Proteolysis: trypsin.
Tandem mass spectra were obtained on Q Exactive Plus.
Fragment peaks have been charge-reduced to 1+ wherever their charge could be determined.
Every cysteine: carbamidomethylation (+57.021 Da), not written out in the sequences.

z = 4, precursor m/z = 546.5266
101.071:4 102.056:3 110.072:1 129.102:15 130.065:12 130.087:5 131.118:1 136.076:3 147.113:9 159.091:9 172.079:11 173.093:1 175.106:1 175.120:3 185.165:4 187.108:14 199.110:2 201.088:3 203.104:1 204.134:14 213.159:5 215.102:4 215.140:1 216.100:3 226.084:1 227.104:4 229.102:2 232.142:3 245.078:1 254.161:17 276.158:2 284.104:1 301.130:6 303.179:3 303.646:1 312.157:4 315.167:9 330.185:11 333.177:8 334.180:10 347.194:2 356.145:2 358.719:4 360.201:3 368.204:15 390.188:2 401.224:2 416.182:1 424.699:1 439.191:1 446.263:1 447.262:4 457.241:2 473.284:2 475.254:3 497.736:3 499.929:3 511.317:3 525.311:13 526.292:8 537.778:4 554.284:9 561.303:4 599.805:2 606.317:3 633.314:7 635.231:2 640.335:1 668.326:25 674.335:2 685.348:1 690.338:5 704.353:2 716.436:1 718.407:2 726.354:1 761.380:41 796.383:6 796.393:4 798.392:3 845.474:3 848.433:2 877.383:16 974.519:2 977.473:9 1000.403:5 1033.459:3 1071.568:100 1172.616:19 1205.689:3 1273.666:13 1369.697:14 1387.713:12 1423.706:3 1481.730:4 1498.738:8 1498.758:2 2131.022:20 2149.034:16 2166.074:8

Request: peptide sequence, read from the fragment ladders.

Precursor m/z 546.5266 at 4+ works out to 2182.077 Da neutral mass.

y-ion ladder, read starting at the C-terminus, from H2O plus a proton (19.018):
y1 147.113: +128.095 = K
y2 276.158: +129.045 = E
y3 347.194: +71.036 = A
y4 475.254: +128.060 = Q
y6 716.436: +241.182 = a gap, perhaps K + L/I
y7 845.474: +129.038 = E
y8 974.519: +129.045 = E
y9 1071.568: +97.049 = P
y10 1172.616: +101.048 = T
y11 1273.666: +101.050 = T
y12 1387.713: +114.047 = N
MH+ minus the last y ion: 795.37 = an unread stretch

The b series is read from the N-terminus and starts from a proton (1.007):
b2 254.161: +253.154 = a gap, perhaps P + R
b3 368.204: +114.043 = N
b4 554.284: +186.080 = W
b5 668.326: +114.042 = N
b6 796.383: +128.057 = Q

What the steps support is <253.154>NWNQNTTPEE<241.182>QAEK; they leave the rest open.

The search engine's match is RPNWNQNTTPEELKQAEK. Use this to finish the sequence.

RP weighs 253.154, for the gap of 253.154.
LK weighs 241.179, for the gap of 241.182.
The whole peptide comes to 2182.077 Da, against 2182.077 measured.

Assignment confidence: firm
Explained peaks: y9 1071.57; b5 668.33; y10 1172.62; b2 254.16; b3 368.20; y1-H2O 129.10; y12-H2O 1369.70; y11 1273.67; y12 1387.71; y1 147.11; Imm-W 159.09; b4 554.28; y13-NH3 1498.74; a4 526.29; internal NW 301.13; b6 796.38; y1-NH3 130.09; y6(2+) 358.72; Imm-Q 101.07; internal PE 227.10; y7 845.47; internal NT 216.10; internal AE 201.09; Imm-E 102.06; y4 475.25; y3 347.19; internal TP 199.11; y2 276.16; b6-NH3(2+) 390.19; y4-H2O 457.24; y8 974.52; internal PEE 356.15; y6 716.44; y12-H2O(2+) 685.35; internal AE-CO 173.09; internal TT-CO 175.11; internal TT 203.10; a5 640.34